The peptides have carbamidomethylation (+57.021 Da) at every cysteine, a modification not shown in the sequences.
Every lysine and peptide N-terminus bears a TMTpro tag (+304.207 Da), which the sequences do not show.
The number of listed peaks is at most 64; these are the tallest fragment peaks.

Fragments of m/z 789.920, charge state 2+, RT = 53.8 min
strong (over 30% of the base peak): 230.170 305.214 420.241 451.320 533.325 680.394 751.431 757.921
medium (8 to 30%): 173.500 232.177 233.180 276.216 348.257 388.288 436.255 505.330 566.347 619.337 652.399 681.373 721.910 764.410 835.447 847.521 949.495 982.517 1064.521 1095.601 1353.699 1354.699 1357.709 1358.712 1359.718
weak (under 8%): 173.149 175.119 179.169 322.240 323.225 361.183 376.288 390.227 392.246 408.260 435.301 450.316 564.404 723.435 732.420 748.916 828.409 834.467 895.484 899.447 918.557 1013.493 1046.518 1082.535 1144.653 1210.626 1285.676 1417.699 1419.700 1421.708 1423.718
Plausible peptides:
#1 DIFAM[+15.9949]DDK (99%)
Modified residues: oxidation on M5 | Molecular formula: C57[13C]14H113N11[15N]4O22S | Matched intensity: 62% | Backbone bonds with an ion: 7 of 7 | From protein: Succinate--CoA ligase [GDP-forming] subunit beta, mitochondrial (Suclg2, A0A8I6AHY6) | Position in protein: 282-289 | Species: Rattus norvegicus | Measured neutral mass: 1577.825 Da
Peak assignments: 451.320 (y1) | 566.347 (y2) | 681.373 (y3) | 828.409 (y4) | 899.447 (y5) | 1046.518 (y6) | 420.241 (b1) | 533.325 (b2) | 680.394 (b3) | 751.431 (b4) | 1013.493 (b6) | 764.410 (y4-CH4SO) | 835.447 (y5-CH4SO) | 982.517 (y6-CH4SO) | 1095.601 (y7-CH4SO) | 834.467 (b5-CH4SO) | 949.495 (b6-CH4SO) | 1064.521 (b7-CH4SO) | 392.246 (a1) | 505.330 (a2) | 652.399 (a3) | 723.435 (a4) | 757.921 (parent-CH4SO++) | 305.214 (intact tag)

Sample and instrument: The sample was taken from Rattus norvegicus. Sample conditions: material: whole brain. The peptides come from proteins digested with trypsin. Instrument and fragmentation method: Orbitrap Fusion, HCD.